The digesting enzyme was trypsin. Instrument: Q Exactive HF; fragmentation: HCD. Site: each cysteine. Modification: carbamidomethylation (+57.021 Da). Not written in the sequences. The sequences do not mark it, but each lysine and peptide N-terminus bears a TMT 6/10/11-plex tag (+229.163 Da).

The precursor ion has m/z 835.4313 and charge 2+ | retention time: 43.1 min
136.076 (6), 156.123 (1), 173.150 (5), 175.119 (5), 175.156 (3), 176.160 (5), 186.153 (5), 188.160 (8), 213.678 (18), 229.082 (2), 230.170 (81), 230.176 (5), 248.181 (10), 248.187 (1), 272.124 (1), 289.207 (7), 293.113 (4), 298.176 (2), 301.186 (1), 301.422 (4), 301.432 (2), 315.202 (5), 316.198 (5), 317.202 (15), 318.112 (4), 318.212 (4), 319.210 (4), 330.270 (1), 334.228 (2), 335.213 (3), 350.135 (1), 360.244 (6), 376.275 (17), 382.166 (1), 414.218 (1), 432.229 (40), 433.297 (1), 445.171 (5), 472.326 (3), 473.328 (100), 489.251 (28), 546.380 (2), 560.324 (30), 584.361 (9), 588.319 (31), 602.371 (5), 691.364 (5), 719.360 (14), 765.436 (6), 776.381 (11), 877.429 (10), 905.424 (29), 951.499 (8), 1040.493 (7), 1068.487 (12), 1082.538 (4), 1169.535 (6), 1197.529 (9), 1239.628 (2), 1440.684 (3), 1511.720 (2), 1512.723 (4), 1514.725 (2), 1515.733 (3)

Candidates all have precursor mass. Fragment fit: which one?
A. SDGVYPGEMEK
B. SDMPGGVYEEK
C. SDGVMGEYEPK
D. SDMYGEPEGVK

SDGVMGEYEPK, choice C. Count of matched b and y ions: 6 for A, 3 for B, 15 for C and 3 for D.

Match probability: 0.99
Peak labels: {"y1": 376.275, "y2": 473.328, "y3": 602.371, "y4": 765.436, "y6": 951.499, "y7": 1082.538, "b1": 317.202, "b2": 432.229, "b3": 489.251, "b4": 588.319, "b5": 719.360, "b6": 776.381, "b7": 905.424, "b8": 1068.487, "b9": 1197.529, "y3-H2O": 584.361, "b2-H2O": 414.218, "a1": 289.207, "a4": 560.324, "a5": 691.364, "a7": 877.429, "a8": 1040.493, "a9": 1169.535, "int DGV": 272.124, "int EY": 293.113, "int MGE": 318.112, "int GEY": 350.135, "imm. Y": 136.076, "cleaved tag": 230.170}